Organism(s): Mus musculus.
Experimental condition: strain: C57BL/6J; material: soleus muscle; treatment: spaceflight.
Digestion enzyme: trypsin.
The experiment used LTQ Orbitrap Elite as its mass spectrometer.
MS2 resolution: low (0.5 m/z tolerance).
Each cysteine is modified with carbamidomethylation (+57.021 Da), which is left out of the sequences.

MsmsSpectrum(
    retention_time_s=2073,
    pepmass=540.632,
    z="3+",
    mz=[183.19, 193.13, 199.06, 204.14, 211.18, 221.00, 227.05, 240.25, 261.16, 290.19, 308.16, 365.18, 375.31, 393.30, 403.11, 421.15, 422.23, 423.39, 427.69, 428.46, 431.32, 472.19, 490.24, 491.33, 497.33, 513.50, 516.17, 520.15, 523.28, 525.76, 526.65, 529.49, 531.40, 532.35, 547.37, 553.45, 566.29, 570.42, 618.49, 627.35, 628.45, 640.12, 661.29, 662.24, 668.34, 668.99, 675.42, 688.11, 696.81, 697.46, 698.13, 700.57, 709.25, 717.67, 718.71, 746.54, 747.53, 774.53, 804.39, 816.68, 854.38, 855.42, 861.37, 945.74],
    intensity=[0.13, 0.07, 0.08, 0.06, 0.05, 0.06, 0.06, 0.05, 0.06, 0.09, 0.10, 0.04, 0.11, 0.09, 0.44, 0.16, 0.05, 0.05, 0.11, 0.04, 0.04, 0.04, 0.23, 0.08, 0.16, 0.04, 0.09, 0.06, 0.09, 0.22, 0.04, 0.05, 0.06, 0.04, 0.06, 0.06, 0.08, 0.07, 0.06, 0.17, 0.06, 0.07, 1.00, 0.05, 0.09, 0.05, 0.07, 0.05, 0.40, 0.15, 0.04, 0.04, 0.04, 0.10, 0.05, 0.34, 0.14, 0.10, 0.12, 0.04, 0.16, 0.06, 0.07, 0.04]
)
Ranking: no confident match